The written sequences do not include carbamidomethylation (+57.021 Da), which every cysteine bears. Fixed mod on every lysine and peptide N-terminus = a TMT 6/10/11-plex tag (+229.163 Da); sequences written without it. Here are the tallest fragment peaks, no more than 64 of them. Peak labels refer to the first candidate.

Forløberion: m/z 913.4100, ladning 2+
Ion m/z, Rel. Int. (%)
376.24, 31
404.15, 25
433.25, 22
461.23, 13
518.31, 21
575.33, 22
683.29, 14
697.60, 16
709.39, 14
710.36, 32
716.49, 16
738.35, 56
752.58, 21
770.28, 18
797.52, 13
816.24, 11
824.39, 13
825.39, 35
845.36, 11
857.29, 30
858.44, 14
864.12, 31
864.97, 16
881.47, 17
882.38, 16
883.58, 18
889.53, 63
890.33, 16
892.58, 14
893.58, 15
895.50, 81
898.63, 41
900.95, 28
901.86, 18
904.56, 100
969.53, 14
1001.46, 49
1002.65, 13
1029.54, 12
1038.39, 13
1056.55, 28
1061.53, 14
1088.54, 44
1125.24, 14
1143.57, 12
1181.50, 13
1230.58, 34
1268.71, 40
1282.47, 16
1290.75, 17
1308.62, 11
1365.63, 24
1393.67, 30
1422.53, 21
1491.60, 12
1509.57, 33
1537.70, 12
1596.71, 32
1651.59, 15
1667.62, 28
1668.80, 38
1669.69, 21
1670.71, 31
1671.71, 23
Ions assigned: [(770.28, "y8"), (857.29, "y9"), (1001.46, "y11"), (1088.54, "y12"), (1308.62, "y14"), (1365.63, "y15"), (1422.53, "y16"), (1509.57, "y17"), (404.15, "b2"), (461.23, "b3"), (518.31, "b4"), (575.33, "b5"), (738.35, "b6"), (825.39, "b7"), (969.53, "b9"), (1056.55, "b10"), (1143.57, "b11"), (1230.58, "b12"), (1393.67, "b13"), (1537.70, "b15"), (1651.59, "b17"), (1491.60, "y17-H2O"), (710.36, "a6"), (797.52, "a7"), (376.24, "y4 or a2"), (433.25, "y5 or a3"), (683.29, "y7 or y15++"), (904.56, "precursor-H2O++"), (858.44, "y9 13C"), (1002.65, "y11 13C")]
Top hit: SSGGGYSSGSSSYGSGGR (0.99)
Mods: only the fixed ones; Formula: C70[13C]4H113N22[15N]O31; Explained intensity: 50%; Backbone bonds with an ion: 14 of 17; Protein match: Keratin, type II cytoskeletal 2 epidermal (KRT2, P35908); Organism: Homo sapiens; Observed mass: 1824.805 Da; Peptide ends: one end was not made by the enzyme; Order taken from the database: S8-G9, G14-S15

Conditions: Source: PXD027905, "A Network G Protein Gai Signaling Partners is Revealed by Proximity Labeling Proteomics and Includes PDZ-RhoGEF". The sample comes from Homo sapiens. Digested with trypsin. For these measurements the instrument was Orbitrap Fusion and fragmentation was done by CID. MS2 resolution: low (0.5 m/z tolerance).